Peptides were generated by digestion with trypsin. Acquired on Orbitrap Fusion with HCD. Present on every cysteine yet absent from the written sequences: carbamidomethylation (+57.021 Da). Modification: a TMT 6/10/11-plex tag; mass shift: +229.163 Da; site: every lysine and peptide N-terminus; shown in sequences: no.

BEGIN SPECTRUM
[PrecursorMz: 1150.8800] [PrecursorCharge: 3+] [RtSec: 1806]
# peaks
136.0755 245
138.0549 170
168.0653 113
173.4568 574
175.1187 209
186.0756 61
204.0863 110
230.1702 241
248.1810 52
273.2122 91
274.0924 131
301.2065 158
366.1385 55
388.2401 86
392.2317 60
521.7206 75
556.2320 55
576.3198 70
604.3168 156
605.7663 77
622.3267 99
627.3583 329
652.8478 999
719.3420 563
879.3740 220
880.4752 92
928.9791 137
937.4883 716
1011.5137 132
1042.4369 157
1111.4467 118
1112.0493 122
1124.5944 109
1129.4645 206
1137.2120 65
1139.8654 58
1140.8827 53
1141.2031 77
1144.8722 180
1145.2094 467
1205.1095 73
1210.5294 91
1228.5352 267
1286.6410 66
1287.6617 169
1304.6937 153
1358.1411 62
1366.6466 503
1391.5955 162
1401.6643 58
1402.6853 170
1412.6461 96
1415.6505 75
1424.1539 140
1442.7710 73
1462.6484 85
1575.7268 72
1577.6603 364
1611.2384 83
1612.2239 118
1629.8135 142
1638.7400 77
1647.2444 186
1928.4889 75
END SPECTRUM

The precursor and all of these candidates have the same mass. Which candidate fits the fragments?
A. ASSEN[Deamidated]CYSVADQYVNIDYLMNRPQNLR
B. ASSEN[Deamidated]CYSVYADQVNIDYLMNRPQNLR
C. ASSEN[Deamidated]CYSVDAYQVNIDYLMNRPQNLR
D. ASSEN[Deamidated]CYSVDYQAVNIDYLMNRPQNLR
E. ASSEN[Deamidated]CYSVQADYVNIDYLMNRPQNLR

Select B (ASSEN[Deamidated]CYSVYADQVNIDYLMNRPQNLR). Ion types: b and y; matched: 21 for A, 25 for B, 23 for C, 21 for D and 21 for E.

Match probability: 99%
Fragment matches: y10++ at 652.8478; y15++ at 937.4883; b5 at 719.3420; y22++ at 1366.6466; precursor-NH3+++ at 1145.2094; b12 at 1577.6603; y5 at 627.3583; b9 at 1228.5352; Imm-Y at 136.0755; tag ion at 230.1702; b6 at 879.3740; y1 at 175.1187; b8 at 1129.4645; precursor-H2O+++ at 1144.8722; y11-NH3 at 1402.6853; y10-NH3 at 1287.6617; b10 at 1391.5955; b1 at 301.2065; b7 at 1042.4369; b4 at 604.3168; y10 at 1304.6937; y13-NH3 at 1629.8135; y23++ at 1424.1539; y15-NH3++ at 928.9791; y8-NH3 at 1011.5137; y18++ at 1112.0493; b8-H2O at 1111.4467; y9-NH3 at 1124.5944; b22++ at 1412.6461; y7-NH3 at 880.4752; a1 at 273.2122; b9-H2O at 1210.5294; b2 at 388.2401; b11 at 1462.6484; b26++ at 1638.7400; y23-NH3++ at 1415.6505; y20++ at 1205.1095; y26++ at 1575.7268; a4 at 576.3198; y21++ at 1286.6410; y22-NH3++ at 1358.1411; y6++ at 392.2317